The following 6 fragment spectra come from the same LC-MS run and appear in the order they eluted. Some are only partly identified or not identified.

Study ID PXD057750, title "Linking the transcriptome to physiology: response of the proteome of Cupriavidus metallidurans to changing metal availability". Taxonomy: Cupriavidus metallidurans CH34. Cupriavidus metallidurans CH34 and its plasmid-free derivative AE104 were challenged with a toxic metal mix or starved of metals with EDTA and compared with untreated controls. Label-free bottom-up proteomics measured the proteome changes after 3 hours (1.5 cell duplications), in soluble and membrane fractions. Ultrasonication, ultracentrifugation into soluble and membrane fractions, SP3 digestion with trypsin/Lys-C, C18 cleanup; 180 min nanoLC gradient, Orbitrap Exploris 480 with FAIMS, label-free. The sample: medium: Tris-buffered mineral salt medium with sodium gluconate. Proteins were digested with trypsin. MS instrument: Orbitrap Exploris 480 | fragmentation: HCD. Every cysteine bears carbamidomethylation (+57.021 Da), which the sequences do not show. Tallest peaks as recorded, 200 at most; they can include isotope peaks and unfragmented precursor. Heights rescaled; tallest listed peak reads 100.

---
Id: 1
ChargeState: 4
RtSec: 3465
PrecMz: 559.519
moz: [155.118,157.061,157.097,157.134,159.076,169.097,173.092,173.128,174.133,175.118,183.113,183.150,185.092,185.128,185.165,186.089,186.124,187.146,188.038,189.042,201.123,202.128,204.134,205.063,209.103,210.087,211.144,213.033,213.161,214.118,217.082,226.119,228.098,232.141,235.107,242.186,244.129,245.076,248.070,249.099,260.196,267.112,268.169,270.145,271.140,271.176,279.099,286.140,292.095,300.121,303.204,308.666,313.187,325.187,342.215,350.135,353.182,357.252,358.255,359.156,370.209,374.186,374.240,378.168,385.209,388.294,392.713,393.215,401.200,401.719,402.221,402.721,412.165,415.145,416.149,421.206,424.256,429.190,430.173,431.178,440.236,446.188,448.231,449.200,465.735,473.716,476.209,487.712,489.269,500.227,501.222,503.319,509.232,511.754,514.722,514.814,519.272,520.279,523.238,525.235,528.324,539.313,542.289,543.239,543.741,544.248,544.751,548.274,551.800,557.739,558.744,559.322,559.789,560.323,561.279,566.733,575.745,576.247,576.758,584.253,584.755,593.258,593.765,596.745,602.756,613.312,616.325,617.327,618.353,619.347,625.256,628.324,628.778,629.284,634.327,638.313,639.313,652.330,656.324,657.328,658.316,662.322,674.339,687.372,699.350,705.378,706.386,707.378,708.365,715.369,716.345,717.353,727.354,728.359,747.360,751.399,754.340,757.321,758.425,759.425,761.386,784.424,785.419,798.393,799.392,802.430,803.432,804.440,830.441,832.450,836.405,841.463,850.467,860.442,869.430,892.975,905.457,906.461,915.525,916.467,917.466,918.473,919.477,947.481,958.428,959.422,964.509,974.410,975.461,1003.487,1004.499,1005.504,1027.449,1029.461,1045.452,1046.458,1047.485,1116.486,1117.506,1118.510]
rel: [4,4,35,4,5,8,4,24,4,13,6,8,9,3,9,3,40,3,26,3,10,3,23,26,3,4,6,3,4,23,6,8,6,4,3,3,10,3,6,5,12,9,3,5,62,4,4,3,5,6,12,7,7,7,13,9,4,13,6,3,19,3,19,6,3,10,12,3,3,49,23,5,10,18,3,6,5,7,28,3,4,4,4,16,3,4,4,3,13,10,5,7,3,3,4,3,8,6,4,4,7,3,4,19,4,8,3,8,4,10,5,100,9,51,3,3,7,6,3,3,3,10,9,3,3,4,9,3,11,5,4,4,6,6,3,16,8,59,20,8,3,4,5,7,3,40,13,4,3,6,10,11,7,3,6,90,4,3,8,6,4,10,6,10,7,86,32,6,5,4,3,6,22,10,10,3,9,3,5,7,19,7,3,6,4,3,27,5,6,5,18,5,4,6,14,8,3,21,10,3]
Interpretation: GM[Oxidation]SCANLAHGYAALPSDDKLK
Chance of being right: 0.90
PTMs: oxidation on M2
Elemental formula: C94H151N27O32S2
Intensity explained: 19%
Measured neutral mass: 2234.047 Da
Peaks accounted for:
802.43  y7
401.72  y7(2+)
705.38  y6
803.43  y7 iso1
205.06  b2
402.22  y7(2+) iso1
706.39  y6 iso1
392.71  y7-18(2+)
260.20  y2
618.35  y5
388.29  y3
784.42  y7-18
503.32  y4
687.37  y6-18
804.44  y7 iso2
228.10  b3-64
402.72  y7(2+) iso2
915.53  y8
292.10  b3
625.26  b12(2+)
242.19  y2-18
757.32  b15-17(2+)
699.35  y13-17(2+)
393.22  y7-18(2+) iso1

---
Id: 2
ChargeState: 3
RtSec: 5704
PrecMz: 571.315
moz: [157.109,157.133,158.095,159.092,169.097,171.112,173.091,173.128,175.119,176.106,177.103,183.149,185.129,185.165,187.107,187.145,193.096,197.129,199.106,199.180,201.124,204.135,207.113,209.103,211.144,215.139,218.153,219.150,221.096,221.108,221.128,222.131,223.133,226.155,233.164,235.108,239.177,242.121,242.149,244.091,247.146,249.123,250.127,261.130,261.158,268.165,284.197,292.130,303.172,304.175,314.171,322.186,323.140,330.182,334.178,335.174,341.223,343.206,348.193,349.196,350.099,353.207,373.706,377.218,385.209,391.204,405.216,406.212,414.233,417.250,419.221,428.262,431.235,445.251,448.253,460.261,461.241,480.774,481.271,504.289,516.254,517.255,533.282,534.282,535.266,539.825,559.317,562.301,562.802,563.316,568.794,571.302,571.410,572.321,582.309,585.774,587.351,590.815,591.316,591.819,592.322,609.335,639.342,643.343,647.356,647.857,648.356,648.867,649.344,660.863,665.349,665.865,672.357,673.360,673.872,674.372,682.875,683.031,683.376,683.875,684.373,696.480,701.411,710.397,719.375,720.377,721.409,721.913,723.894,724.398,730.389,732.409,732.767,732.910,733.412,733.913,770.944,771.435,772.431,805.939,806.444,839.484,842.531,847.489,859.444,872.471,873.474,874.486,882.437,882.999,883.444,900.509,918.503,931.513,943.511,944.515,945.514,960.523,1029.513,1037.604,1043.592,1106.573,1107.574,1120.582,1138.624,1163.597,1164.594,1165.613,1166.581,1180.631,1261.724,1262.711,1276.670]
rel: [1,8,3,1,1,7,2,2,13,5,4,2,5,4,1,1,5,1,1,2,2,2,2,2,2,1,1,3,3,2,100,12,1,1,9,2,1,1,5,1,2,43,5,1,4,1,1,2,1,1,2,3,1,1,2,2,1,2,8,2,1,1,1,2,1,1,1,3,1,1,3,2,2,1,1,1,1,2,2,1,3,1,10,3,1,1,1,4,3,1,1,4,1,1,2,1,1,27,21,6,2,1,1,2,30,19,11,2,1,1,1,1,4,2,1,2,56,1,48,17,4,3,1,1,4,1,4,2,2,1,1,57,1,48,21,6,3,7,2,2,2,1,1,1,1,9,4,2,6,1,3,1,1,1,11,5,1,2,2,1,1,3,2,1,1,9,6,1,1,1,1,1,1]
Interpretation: TFVALGYATVRPNFR
Chance of being right: 0.99
PTMs: none
Elemental formula: C80H122N22O20
Intensity explained: 80%
Measured neutral mass: 1710.923 Da
Peaks accounted for:
221.13  a2
732.41  y13(2+)
682.88  y12(2+)
732.91  y13(2+) iso1
683.38  y12(2+) iso1
249.12  b2
647.36  y11(2+)
590.82  y10(2+)
733.41  y13(2+) iso2
591.32  y10(2+) iso1
647.86  y11(2+) iso1
683.88  y12(2+) iso2
175.12  y1
222.13  a2 iso1
648.36  y11(2+) iso2
943.51  y8-17
533.28  y4
1163.60  y10-17
872.47  y7-17
157.13  AL-28 internal
348.19  b3
171.11  VA internal
771.44  y6-17
733.91  y13(2+) iso3
591.82  y10(2+) iso2
1164.59  y10-17 iso1
250.13  b2 iso1
242.15  ALG internal
185.13  AL internal
944.52  y8-17 iso1
684.37  y12(2+) iso3
873.47  y7-17 iso1
562.30  y9(2+)
672.36  y5-17
562.80  y9(2+) iso1
158.10  y1-17
534.28  y4 iso1
1106.57  y9-17
322.19  y2
516.25  y4-17
419.22  b4
201.12  TV internal
428.26  ATVR internal
805.94  y14(2+)
806.44  y14(2+) iso1
480.77  y8(2+)
173.13  TV-28 internal
292.13  GYA internal
173.09  AT internal
592.32  y10(2+) iso3
673.36  y5-17 iso1
723.89  y13-17(2+)
235.11  YA internal
334.18  LGY internal
349.20  b3 iso1
582.31  y10-17(2+)
1107.57  y9-17 iso1
960.52  y8
207.11  YA-28 internal
1276.67  y11-17
445.25  y7(2+)
223.13  a2 iso2
724.40  y13-17(2+) iso1
405.22  ALGY internal
330.18  b3-18
673.87  y12-18(2+)
945.51  y8-17 iso2
517.26  y4-17 iso1
304.18  y2-18
284.20  VAL internal
1180.63  y10
157.11  y1-18
Probably co-isolated: IFYALEAMGK/2 at m/z 571.80, with y2 204.14, b2 261.16, y3 335.17, y4 406.21, y7 719.38, y8 882.44

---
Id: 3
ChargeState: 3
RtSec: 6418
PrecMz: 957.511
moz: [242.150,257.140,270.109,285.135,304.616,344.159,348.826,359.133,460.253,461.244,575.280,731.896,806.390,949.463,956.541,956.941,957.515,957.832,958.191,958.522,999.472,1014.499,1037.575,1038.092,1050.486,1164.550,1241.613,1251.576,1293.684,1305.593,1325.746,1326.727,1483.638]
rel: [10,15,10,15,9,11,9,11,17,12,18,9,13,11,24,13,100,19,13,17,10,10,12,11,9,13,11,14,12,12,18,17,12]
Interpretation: HFAQANKPIAAVCHGAQLLAAAGVLEGR
Chance of being right: 0.60
Measured neutral mass: 2869.511 Da
Peaks accounted for:
1325.75  y14
285.14  b2
257.14  a2
1037.58  y21(2+)
1293.68  y26(2+)
344.16  y3-17
949.46  b18-17(2+)
242.15  AAV internal
731.90  y15(2+)

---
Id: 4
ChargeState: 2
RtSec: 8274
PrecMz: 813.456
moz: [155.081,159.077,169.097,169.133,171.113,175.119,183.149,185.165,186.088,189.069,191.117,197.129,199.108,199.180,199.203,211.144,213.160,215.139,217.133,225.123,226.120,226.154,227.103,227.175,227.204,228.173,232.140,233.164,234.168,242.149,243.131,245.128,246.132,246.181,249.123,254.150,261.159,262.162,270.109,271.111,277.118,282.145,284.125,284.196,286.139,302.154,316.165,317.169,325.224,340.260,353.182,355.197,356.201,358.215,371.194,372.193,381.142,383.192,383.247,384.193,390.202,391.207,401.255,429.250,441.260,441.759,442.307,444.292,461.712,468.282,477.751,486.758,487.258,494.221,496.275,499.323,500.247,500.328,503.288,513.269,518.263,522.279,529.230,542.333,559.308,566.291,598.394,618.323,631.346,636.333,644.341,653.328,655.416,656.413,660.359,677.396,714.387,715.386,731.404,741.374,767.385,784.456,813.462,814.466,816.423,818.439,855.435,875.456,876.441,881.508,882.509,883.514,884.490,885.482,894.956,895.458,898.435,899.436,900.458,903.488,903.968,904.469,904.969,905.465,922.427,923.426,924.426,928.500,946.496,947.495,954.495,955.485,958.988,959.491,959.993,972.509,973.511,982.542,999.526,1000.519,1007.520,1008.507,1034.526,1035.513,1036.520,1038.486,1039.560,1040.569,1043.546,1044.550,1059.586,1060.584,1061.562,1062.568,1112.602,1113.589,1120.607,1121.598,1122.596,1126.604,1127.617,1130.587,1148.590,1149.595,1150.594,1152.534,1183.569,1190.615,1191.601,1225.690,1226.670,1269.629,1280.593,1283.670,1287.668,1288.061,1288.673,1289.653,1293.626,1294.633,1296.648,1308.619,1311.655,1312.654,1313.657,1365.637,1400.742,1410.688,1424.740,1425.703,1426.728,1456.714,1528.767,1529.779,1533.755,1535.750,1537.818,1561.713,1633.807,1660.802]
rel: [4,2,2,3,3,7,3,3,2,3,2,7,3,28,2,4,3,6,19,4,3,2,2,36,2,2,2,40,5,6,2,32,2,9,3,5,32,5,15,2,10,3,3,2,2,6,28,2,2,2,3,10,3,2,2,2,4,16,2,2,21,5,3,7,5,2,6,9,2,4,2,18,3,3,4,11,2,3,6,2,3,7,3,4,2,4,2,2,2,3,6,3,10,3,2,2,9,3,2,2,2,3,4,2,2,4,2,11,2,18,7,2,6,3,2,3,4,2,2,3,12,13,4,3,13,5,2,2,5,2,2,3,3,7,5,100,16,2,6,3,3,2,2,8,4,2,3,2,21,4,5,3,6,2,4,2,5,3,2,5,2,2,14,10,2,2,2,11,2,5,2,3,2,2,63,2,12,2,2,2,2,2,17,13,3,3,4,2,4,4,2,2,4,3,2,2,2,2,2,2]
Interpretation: GMLVLLDGIPLNTNR
Chance of being right: 0.90
PTMs: none
Elemental formula: C71H124N20O21S
Intensity explained: 6%
Measured neutral mass: 1624.897 Da
Peaks accounted for:
390.20  y3
714.39  y6
175.12  y1
884.49  y8
302.15  b3
999.53  y9
1225.69  y11
391.21  y3 iso1
1112.60  y10
189.07  b2
715.39  y6 iso1
372.19  y3-18

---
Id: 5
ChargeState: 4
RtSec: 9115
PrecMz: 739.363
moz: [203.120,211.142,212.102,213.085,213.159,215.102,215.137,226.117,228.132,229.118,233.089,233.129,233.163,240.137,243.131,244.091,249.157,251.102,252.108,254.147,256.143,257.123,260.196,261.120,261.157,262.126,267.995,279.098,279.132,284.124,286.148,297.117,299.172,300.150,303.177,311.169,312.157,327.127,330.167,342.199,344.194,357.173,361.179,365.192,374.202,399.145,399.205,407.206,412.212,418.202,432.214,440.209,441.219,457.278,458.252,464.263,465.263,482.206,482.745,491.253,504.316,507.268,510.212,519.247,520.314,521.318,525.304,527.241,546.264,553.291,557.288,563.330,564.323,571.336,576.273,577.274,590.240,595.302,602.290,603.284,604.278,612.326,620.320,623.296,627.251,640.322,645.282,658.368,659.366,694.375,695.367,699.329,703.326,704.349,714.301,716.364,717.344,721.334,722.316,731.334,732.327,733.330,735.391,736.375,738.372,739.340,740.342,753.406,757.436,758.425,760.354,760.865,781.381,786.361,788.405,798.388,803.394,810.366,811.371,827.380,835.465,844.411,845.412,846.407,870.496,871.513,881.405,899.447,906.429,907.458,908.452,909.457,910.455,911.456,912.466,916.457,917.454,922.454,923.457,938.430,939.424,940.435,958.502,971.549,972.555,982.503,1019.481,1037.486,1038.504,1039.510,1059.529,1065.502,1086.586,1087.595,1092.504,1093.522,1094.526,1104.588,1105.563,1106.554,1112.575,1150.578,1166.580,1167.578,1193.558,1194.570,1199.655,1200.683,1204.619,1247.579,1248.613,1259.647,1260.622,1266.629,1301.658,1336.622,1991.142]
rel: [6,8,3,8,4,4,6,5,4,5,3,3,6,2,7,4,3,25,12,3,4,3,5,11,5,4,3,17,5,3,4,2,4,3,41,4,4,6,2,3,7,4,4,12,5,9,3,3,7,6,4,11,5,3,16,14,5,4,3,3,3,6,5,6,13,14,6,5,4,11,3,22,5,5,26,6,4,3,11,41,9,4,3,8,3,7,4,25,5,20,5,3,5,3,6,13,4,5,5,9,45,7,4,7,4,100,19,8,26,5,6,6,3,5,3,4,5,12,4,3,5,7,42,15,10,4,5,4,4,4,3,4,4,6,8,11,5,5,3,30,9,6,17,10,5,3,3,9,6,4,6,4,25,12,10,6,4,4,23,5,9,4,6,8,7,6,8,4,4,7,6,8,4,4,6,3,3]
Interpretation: NHLVVMPDADLDQAVDALVGAAYGSAGER
Chance of being right: 0.90
PTMs: none
Elemental formula: C126H200N36O44S
Intensity explained: 16%
Measured neutral mass: 2953.423 Da
Peaks accounted for:
938.43  y10
576.27  y6
563.33  b5
694.38  b6
464.26  b4
810.37  y8
365.19  b3
1092.50  b10
1037.49  y11
519.25  y5
577.27  y6 iso1
760.35  b14(2+)
881.41  y9
722.32  y7-17
465.26  b4 iso1
721.33  y7-18
811.37  y8 iso1
906.43  b8
1204.62  y13-17
1150.58  y12
361.18  y3
286.15  y2-18
432.21  y4
1336.62  y14
1019.48  y11-18

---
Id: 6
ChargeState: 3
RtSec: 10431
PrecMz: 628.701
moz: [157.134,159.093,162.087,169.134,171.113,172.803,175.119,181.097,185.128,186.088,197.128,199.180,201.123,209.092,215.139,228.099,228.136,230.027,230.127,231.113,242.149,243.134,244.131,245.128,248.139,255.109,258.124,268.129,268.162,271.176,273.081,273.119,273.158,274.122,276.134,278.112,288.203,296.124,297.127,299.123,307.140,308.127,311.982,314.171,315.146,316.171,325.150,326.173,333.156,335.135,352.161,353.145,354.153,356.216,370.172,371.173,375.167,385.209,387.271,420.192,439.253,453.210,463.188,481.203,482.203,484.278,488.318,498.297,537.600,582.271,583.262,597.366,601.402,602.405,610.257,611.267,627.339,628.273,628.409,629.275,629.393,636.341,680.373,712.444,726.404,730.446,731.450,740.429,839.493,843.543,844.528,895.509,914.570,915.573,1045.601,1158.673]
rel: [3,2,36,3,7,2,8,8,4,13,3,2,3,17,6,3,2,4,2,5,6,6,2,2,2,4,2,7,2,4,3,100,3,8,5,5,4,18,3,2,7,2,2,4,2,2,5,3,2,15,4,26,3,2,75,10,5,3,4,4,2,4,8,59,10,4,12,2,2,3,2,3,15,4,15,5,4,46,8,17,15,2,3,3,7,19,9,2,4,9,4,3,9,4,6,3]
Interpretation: VAALEIELMALEITVLR
Chance of being right: 0.99
PTMs: none
Elemental formula: C85H150N20O25S
Intensity explained: 17%
Measured neutral mass: 1883.081 Da
Peaks accounted for:
730.45  y6
601.40  y5
488.32  y4
914.57  y8
843.54  y7
731.45  y6 iso1
175.12  y1
726.40  b7
171.11  b2
242.15  b3
1045.60  y9
484.28  b5
288.20  y2
387.27  y3
602.41  y5 iso1
839.49  b8
915.57  y8 iso1
271.18  y2-17
597.37  b6
712.44  y6-18